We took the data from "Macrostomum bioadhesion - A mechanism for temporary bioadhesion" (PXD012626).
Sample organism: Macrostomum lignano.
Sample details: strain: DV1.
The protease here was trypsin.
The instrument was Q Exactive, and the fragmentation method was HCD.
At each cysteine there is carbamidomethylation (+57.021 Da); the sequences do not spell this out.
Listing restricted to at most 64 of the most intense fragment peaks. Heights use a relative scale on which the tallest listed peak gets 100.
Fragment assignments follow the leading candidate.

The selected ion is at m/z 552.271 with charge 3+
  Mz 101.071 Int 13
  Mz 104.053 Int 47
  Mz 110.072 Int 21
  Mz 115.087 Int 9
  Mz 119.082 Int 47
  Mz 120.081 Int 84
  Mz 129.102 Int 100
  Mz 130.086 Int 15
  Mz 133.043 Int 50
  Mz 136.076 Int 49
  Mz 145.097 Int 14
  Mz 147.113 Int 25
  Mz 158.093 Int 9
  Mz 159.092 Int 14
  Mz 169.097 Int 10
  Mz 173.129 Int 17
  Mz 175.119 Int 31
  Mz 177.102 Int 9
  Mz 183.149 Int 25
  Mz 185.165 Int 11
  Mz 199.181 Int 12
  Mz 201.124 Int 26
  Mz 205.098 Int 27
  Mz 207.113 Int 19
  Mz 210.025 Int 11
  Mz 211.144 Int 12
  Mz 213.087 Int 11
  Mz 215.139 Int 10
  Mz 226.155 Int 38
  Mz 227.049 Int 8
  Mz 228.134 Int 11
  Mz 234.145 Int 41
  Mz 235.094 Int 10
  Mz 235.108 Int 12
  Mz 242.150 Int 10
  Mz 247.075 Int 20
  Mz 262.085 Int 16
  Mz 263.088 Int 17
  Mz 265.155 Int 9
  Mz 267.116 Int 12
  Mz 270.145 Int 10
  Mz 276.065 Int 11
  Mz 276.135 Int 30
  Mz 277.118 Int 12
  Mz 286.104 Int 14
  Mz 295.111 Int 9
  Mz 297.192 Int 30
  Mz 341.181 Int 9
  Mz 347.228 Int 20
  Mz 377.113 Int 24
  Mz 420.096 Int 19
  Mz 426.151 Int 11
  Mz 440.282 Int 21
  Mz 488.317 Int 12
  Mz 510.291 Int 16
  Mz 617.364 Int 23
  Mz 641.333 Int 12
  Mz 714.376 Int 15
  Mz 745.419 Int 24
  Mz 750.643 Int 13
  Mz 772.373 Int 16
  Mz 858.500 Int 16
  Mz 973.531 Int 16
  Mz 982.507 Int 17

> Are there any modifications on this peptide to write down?
No modification to report.

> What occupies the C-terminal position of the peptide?
Lysine, symbol K.

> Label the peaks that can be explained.
y1 147.11
y2 234.15
y3 347.23
y4 510.29
y5 641.33
y6 772.37
y8 982.51
b2 262.09
b3 377.11
y1-H2O 129.10
y1-NH3 130.09
int(PKA) 297.19
int(DPK) 341.18
int(MMY) 426.15
M immonium 104.05
C(cam) immonium 133.04
Y immonium 136.08

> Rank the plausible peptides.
{"TCDPKAPLMMYISK": 0.99}

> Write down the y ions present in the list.
y1, y2, y3, y4, y5, y6 and y8.

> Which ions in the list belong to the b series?
b2 and b3.